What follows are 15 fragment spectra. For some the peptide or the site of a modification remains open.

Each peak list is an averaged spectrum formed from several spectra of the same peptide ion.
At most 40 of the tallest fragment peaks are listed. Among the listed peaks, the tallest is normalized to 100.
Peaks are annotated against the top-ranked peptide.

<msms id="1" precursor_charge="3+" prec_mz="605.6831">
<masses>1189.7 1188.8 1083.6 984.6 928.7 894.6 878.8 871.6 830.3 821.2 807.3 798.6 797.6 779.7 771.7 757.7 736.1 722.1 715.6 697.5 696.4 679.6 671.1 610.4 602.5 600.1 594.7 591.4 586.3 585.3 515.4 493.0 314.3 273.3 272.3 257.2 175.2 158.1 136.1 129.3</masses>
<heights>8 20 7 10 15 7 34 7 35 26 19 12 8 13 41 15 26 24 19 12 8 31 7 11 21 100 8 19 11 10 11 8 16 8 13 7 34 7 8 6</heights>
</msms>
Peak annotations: 129.3: a1, 136.1: Imm-Y, 158.1: y1-NH3, 175.2: y1, 257.2: y2-NH3, 314.3: b5^2+, 515.4: y5, 600.1: prec-H2O^3+, 602.5: y6, 610.4: b5-NH3, 679.6: b13^2+, 696.4: a6, 697.5: y7-H2O, 715.6: y7, 736.1: b14^2+, 771.7: b15^2+, 779.7: y15^2+, 797.6: y8-NH3, 821.2: b16^2+ or y16-H2O^2+, 830.3: y16^2+, 871.6: y9, 928.7: y10, 984.6: b9-NH3, 1083.6: b10-NH3, 1188.8: y12, 1189.7: y12 isotope
Candidate: RTVNRPYGGVLSGIAVR
ID confidence: 99%
Formula: C79H135N27O22
Share of listed intensity explained: 72%

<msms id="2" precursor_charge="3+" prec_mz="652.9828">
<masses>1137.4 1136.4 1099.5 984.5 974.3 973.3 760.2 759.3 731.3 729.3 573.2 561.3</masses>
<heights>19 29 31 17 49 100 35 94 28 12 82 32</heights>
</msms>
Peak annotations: 561.3: y5, 573.2: b5, 731.3: a6, 759.3: b6, 760.2: b6 isotope, 973.3: b8, 974.3: b8 isotope, 984.5: y8, 1099.5: y9, 1136.4: b9, 1137.4: b9 isotope
Candidate: RGDDEWVDYIFSLVDK
ID confidence: 90%
Formula: C89H129N21O29
Share of listed intensity explained: 98%

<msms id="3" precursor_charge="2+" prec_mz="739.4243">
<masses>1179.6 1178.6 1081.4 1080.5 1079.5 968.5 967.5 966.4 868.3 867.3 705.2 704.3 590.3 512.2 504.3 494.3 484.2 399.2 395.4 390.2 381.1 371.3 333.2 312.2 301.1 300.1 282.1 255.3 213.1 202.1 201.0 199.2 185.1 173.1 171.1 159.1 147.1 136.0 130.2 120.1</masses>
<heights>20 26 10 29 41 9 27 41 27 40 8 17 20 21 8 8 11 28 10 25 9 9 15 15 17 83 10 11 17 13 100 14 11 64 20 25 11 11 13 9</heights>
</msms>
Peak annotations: 136.0: Imm-Y, 147.1: y1, 159.1: Imm-W, 173.1: a2, 201.0: b2, 282.1: b3-H2O, 300.1: b3, 333.2: y2, 390.2: y3, 399.2: b4, 484.2: a5 or y8^2+, 494.3: b5-H2O, 512.2: b5, 590.3: y5, 704.3: y6, 705.2: y6 isotope, 867.3: y7, 868.3: y7 isotope, 966.4: y8, 967.5: y8 isotope, 1079.5: y9, 1080.5: y9 isotope, 1178.6: y10, 1179.6: y10 isotope
Candidate: SLVVLVYNSLGWK
ID confidence: 99%
Formula: C71H112N16O18
Share of listed intensity explained: 78%

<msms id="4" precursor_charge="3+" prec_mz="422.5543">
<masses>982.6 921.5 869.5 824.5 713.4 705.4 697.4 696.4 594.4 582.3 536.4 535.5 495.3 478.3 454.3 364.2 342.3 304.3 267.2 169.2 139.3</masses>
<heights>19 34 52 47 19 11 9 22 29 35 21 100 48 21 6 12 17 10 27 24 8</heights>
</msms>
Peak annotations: 169.2: a2, 267.2: b3-NH3, 535.5: y9^2+, 869.5: y7, 982.6: y8
Candidate: VPSLEHNN[Deamidated]QVK
ID confidence: 35%
Runners-up: VPSLEHN[Deamidated]NQVK [30%]; VPSLEHNNQ[Deamidated]VK [20%]
The doubt is over which residue is modified.

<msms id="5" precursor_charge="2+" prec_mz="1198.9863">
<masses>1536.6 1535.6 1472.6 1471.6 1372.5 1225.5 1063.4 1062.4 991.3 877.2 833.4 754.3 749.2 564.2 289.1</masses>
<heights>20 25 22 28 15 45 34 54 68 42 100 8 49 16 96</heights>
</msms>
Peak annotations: 289.1: y3, 564.2: y5, 749.2: y7, 877.2: y8, 991.3: y9, 1062.4: y10, 1063.4: y10 isotope, 1225.5: y11, 1372.5: y12, 1535.6: y13, 1536.6: y13 isotope
Candidate: SATQTC[Carbamidomethyl]GGVYM[Oxidation]YANQQGC[Carbamidomethyl]DGGR
ID confidence: 90%
Formula: C94H145N31O37S3
Share of listed intensity explained: 75%

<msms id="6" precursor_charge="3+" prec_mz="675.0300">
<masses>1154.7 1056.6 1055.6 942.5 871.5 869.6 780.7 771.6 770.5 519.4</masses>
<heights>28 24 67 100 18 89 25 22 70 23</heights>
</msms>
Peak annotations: 519.4: b10-H2O^2+, 770.5: y7, 771.6: y7 isotope, 780.7: y15^2+ or b15-H2O^2+, 869.6: y8, 871.5: b8, 942.5: b9, 1055.6: b10, 1056.6: b10 isotope, 1154.7: b11
Candidate: SM[Oxidation]TQHNVGALVVVKPGQNK
ID confidence: 90%
Formula: C86H147N27O27S
Share of listed intensity explained: 100%

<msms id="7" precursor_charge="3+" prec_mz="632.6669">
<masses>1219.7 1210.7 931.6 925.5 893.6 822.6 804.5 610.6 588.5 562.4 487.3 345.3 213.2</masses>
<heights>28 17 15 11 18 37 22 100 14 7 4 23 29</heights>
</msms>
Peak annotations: 213.2: b2-H2O, 345.3: y3, 588.5: b5-H2O, 610.6: y13^2+, 804.5: y8-H2O, 822.6: y8, 893.6: y9, 1219.7: y13
Candidate: TEVIYAGGPDAHGVLATPK
ID confidence: 60%
Runners-up: something unlisted [40%]

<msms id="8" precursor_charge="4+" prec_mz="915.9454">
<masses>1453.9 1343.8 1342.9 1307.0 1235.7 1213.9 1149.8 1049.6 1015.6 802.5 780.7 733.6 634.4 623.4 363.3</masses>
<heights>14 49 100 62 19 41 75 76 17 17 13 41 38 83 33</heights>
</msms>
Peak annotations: 363.3: y3, 623.4: y5, 634.4: b5, 733.6: b6, 802.5: b7-H2O, 1049.6: b9, 1149.8: y19^2+, 1213.9: y20^2+, 1235.7: b10, 1307.0: y21^2+, 1342.9: b22^2+
Candidate: RTFTQVSTQWQDTDTMREELDDLQIFLSTR
ID confidence: 90%
Formula: C157H246N44O55S
Share of listed intensity explained: 86%

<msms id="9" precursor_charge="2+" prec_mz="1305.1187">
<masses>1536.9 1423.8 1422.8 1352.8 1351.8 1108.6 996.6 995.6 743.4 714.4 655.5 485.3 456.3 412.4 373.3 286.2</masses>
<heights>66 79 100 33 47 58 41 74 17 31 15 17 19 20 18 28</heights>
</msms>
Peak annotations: 714.4: b7-H2O, 995.6: y8, 996.6: y8 isotope, 1108.6: y9, 1351.8: y11, 1352.8: y11 isotope, 1422.8: y12, 1423.8: y12 isotope
Candidate: SMEDGLVADGVIAQDISQASNFWR
ID confidence: 60%
Runners-up: something unlisted [40%]

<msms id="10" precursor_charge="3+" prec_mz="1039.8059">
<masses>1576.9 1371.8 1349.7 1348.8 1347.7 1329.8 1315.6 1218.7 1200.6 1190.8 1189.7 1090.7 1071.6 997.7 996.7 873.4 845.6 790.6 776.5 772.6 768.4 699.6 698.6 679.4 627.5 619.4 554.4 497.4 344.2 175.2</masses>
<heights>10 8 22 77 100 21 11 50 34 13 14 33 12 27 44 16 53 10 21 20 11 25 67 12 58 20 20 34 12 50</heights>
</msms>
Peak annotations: 175.2: y1, 497.4: y4-NH3, 554.4: a7, 627.5: y5, 679.4: b8, 698.6: y6, 699.6: y6 isotope, 772.6: b18^2+, 776.5: b9, 845.6: y7, 873.4: b10, 1071.6: b12 or y9-H2O, 1200.6: b13, 1218.7: y10, 1329.8: y11-H2O, 1347.7: y11, 1348.8: y11 isotope, 1371.8: b16
Candidate: SN[Deamidated]GAGGHPPPPTEGGGGDGGIEEDEFAIPIER
ID confidence: 90%
Formula: C132H197N37O51
Share of listed intensity explained: 75%

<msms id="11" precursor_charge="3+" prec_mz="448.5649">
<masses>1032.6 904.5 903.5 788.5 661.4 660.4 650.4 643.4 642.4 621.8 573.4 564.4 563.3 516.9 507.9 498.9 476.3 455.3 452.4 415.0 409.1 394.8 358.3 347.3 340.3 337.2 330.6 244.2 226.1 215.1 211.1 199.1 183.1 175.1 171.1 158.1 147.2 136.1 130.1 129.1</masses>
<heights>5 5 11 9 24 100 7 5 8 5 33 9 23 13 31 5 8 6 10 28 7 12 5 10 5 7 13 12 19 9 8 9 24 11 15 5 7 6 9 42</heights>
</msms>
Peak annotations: 158.1: y1-NH3, 171.1: a2, 175.1: y1, 199.1: b2, 330.6: y6^2+, 347.3: y3, 394.8: y7^2+, 415.0: y11^3+, 452.4: y8^2+, 476.3: y4, 507.9: y9-H2O^2+, 516.9: y9^2+, 563.3: y5, 564.4: y5 isotope, 573.4: y10^2+, 621.8: y11^2+, 642.4: y6-H2O, 660.4: y6, 661.4: y6 isotope, 788.5: y7, 903.5: y8, 904.5: y8 isotope, 1032.6: y9
Candidate: TPLEDKPSETAR
ID confidence: 99%
Formula: C56H94N16O22
Share of listed intensity explained: 68%

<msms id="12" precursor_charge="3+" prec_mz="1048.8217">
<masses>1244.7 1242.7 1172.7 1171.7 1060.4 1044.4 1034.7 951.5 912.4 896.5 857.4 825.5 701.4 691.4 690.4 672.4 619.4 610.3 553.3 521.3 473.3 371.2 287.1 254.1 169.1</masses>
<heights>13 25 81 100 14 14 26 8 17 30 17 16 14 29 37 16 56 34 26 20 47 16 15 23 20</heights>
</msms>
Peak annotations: 619.4: y5, 672.4: y6-H2O, 690.4: y6, 1060.4: b10-H2O, 1171.7: y11, 1172.7: y11 isotope, 1242.7: y12
Candidate: SSTEDGNNSWPSSPVAASQAPNQAAAFPDLK
ID confidence: 60%
Runners-up: something unlisted [40%]

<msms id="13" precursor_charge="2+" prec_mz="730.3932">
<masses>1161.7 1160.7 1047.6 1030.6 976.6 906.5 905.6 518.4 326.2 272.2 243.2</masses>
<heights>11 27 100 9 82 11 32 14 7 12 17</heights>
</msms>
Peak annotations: 272.2: a3, 518.4: y4-NH3, 905.6: y7, 906.5: y7 isotope, 976.6: y8, 1030.6: y9-NH3, 1047.6: y9, 1160.7: y10, 1161.7: y10 isotope
Candidate: VAEIAAQLEQYPK
ID confidence: 90%
Formula: C66H106N16O21
Share of listed intensity explained: 93%

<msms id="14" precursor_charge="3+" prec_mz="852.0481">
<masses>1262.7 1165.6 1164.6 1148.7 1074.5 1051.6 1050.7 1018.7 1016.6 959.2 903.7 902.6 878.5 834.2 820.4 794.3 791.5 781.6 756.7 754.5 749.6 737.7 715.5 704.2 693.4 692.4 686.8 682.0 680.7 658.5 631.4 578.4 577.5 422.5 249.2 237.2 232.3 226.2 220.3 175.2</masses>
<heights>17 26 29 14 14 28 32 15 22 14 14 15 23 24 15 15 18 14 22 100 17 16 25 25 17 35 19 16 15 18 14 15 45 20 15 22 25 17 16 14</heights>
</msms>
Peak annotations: 175.2: y1, 232.3: y2, 237.2: b2, 577.5: y5, 578.4: y5 isotope, 631.4: b11^2+, 658.5: b6, 692.4: y6, 693.4: y6 isotope, 704.2: y13^2+, 781.6: b14^2+, 791.5: y7, 878.5: y8, 902.6: b8, 1016.6: b9, 1050.7: y10
Candidate: VHPQPVDENMNQN[Deamidated]GDSVDTMIGR
ID confidence: 75%
Runners-up: VHPQPVDENMN[Deamidated]QNGDSVDTMIGR [10%]; VHPQPVDENMNQ[Deamidated]NGDSVDTMIGR [5%]
The doubt is over which residue is modified.

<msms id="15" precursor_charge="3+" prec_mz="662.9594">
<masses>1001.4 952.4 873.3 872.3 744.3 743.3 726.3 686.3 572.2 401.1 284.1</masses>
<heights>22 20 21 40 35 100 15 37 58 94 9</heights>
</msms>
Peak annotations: 284.1: b3, 401.1: y3, 572.2: y5, 686.3: y6, 726.3: y7-NH3, 743.3: y7, 744.3: y7 isotope, 872.3: y8 or b8, 1001.4: b9
Candidate: VAIKDDDDENEGNGNPER
ID confidence: 90%
Formula: C78H123N25O36
Share of listed intensity explained: 91%

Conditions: organism=Zea mays. Precursor fragmentation: HCD. Fragment tolerance: 0.5 m/z.